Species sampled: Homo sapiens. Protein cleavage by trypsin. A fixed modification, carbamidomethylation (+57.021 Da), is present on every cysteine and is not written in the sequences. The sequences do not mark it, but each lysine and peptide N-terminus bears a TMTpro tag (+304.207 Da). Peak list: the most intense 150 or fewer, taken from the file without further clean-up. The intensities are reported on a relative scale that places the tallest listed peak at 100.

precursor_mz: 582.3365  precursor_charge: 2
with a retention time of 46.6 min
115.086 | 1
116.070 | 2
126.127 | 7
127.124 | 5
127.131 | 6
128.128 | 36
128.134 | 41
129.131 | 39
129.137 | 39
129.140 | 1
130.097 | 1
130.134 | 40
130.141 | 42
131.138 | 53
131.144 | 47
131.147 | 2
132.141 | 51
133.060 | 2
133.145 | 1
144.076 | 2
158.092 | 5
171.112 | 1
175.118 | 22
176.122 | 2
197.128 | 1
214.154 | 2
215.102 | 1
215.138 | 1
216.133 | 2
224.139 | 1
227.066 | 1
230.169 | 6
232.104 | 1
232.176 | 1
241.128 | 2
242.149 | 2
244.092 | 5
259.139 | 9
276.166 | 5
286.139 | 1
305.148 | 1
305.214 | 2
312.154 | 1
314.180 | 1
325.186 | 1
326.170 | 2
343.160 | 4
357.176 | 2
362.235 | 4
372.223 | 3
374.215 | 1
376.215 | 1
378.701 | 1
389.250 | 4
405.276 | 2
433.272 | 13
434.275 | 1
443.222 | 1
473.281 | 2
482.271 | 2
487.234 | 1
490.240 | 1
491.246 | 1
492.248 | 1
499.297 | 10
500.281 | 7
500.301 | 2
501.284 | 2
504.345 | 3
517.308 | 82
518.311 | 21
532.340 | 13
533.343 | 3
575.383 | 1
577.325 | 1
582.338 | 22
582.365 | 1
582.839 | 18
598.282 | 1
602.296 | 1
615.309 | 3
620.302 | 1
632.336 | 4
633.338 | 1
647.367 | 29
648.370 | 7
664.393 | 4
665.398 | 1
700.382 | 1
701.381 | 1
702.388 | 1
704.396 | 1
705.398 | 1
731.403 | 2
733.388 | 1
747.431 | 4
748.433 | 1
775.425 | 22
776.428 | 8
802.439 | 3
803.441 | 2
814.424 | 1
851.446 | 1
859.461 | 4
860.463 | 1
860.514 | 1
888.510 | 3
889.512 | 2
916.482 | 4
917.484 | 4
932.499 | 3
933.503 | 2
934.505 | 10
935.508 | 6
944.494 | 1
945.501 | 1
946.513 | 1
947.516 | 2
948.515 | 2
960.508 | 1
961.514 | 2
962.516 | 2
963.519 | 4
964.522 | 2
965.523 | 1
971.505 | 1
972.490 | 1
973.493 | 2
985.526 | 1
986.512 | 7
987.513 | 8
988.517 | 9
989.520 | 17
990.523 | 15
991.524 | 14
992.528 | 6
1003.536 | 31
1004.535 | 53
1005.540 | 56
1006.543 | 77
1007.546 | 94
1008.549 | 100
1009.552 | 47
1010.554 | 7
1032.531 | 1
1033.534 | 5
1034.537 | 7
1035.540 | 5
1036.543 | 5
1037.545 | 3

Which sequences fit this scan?
GAVDQLTR 99%

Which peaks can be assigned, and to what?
{"126.127": "tag reporter", "127.124": "tag reporter", "127.131": "tag reporter", "128.128": "tag reporter", "128.134": "tag reporter", "129.131": "tag reporter", "129.137": "tag reporter", "129.140": "tag reporter", "130.134": "tag reporter", "130.141": "tag reporter", "131.138": "tag reporter", "131.144": "tag reporter", "131.147": "tag reporter", "132.141": "tag reporter", "133.145": "tag reporter", "158.092": "y1-NH3", "175.118": "y1", "176.122": "y1 13C", "259.139": "y2-NH3", "276.166": "y2", "286.139": "AVD internal", "305.214": "intact tag", "343.160": "VDQ internal", "357.176": "DQL internal", "362.235": "b1", "372.223": "y3-NH3", "389.250": "y3", "405.276": "a2", "433.272": "b2", "434.275": "b2 13C", "499.297": "y4-H2O", "500.281": "y4-NH3", "500.301": "y4-H2O 13C", "501.284": "y4-NH3 13C", "504.345": "a3", "517.308": "y4", "518.311": "y4 13C", "532.340": "b3", "533.343": "b3 13C", "582.338": "p²⁺", "582.839": "p²⁺ 13C", "615.309": "y5-NH3", "632.336": "y5", "633.338": "y5 13C", "647.367": "b4", "648.370": "b4 13C", "731.403": "y6", "747.431": "a5", "748.433": "a5 13C", "775.425": "b5", "776.428": "b5 13C", "802.439": "y7", "803.441": "y7 13C", "860.514": "a6", "888.510": "b6", "889.512": "b6 13C"}

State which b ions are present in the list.
b1, b2, b3, b4, b5 and b6.

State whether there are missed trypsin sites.
There are none.

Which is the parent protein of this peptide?
Plasminogen activator inhibitor 1 (SERPINE1, P05121), residues 178 to 185.

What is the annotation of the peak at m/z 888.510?
You are looking at b6 at m/z 888.510, which corresponds to the first 6 residues (GAVDQL), charge 1+.